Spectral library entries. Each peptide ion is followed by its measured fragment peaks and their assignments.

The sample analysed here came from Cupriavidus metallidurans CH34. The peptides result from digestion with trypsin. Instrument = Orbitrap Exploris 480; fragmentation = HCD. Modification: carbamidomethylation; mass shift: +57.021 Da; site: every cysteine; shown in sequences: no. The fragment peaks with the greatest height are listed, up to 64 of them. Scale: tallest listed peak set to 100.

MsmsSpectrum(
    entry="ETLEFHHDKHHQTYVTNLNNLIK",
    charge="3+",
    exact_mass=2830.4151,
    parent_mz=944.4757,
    masses=[200.1031, 200.1400, 213.0866, 215.1392, 228.1342, 243.1336, 260.1963, 296.1604, 313.1866, 314.1727, 326.1716, 331.1967, 339.1684, 342.1776, 361.1823, 424.2170, 442.2245, 541.2960, 580.3088, 632.3342, 669.3520, 692.3345, 700.9969, 706.8375, 729.3513, 747.3650, 761.3550, 834.3962, 894.4172, 902.9180, 929.5524, 930.5225, 938.4592, 948.4378, 951.9375, 952.4521, 991.4272, 993.4741, 1009.4355, 1019.4775, 1028.6011, 1038.5497, 1050.5052, 1050.9928, 1059.5068, 1059.9879, 1106.5078, 1116.0482, 1116.5349, 1137.5393, 1191.6698, 1219.5920, 1221.5662, 1222.0908, 1230.0840, 1230.5724, 1256.5874, 1290.6277, 1292.7035, 1330.6245, 1347.6499, 1420.7852, 1446.7167, 1448.7371],
    heights=[30.4, 9.0, 8.9, 22.8, 13.8, 17.4, 15.8, 16.9, 14.9, 6.8, 8.4, 8.5, 6.7, 7.0, 8.9, 11.0, 18.1, 8.5, 8.5, 29.0, 8.9, 9.4, 6.8, 7.6, 7.2, 8.1, 7.4, 8.3, 7.7, 7.8, 12.9, 7.7, 7.2, 20.8, 10.9, 7.6, 8.5, 6.8, 12.2, 24.9, 8.9, 7.5, 10.0, 10.2, 18.6, 15.9, 88.6, 10.2, 9.7, 7.3, 8.4, 36.2, 13.4, 6.9, 9.5, 15.7, 11.1, 15.4, 15.1, 6.8, 100.0, 7.0, 30.8, 7.2],
    annotation=["", "", "b2-H2O", "", "", "", "y2", "", "", "", "b3-H2O", "", "", "internal NLN", "", "", "", "", "", "", "", "", "", "", "", "", "b12-H2O++", "", "b7", "", "y8", "", "p-H2O+++", "", "b15++", "", "b8-H2O", "b16-H2O++", "b8", "", "y9", "", "b17-H2O++", "b17-NH3++", "b17++", "", "", "b18++", "", "b9", "y10", "", "b20-NH3++", "", "b20++", "", "b10-H2O", "", "y11", "", "", "y12", "", ""]
)
Posterior probability: 99%

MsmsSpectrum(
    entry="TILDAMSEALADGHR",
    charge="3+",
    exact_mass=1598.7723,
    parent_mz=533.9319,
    masses=[155.0818, 157.1339, 159.0760, 159.0920, 169.1335, 175.0895, 175.1190, 183.1133, 185.1285, 187.0721, 187.1279, 187.1440, 197.1294, 199.0714, 199.1809, 201.1236, 203.0843, 213.1597, 215.1389, 217.0821, 217.1363, 219.0793, 229.1179, 270.1097, 272.1627, 288.1187, 300.1551, 318.1129, 330.1132, 337.1848, 352.1761, 355.1934, 369.1992, 385.1372, 387.1313, 401.2047, 417.2436, 425.7104, 467.1982, 484.2270, 496.2657, 527.2505, 532.2710, 538.2377, 543.7545, 555.2626, 555.3614, 608.3119, 626.3177, 668.3491, 700.3011, 702.3778, 739.3837, 813.0401, 850.4244, 868.4280, 889.4434, 937.4485, 938.4572, 955.4583, 1086.4949, 1139.5486, 1157.5392, 1272.5675],
    heights=[1.3, 2.2, 3.5, 5.5, 3.3, 3.2, 13.3, 2.0, 2.1, 3.3, 1.7, 100.0, 1.4, 1.4, 1.5, 5.6, 2.1, 1.2, 18.1, 3.5, 2.0, 1.7, 17.9, 2.5, 1.6, 3.1, 16.1, 1.7, 1.1, 2.0, 1.5, 1.5, 25.1, 1.5, 1.6, 1.6, 1.2, 1.3, 1.5, 10.1, 1.1, 1.6, 1.9, 1.5, 1.8, 19.2, 1.7, 1.8, 1.2, 14.6, 1.1, 2.9, 19.2, 1.1, 2.2, 11.9, 1.4, 1.7, 2.1, 27.1, 5.5, 1.0, 3.6, 3.1],
    annotation=["", "internal AL-CO", "internal DA-CO", "", "", "internal AM-CO", "y1", "", "internal AL", "internal DA", "", "a2", "b2-H2O", "internal SE-H2O", "", "internal LD-CO", "internal AM", "", "b2", "internal SE", "", "internal MS", "internal LD", "internal SEA-H2O", "", "internal SEA", "internal LDA", "internal DAM", "", "", "y3-NH3", "", "y3", "", "", "internal SEAL", "", "y8-H2O++", "y4-NH3", "y4", "", "", "", "y5-NH3", "y10++", "y5", "", "", "", "y6", "", "", "y7", "", "y8-H2O", "y8", "", "y9-H2O", "", "y9", "y10", "", "y11", "y12"]
)
Posterior probability: 99%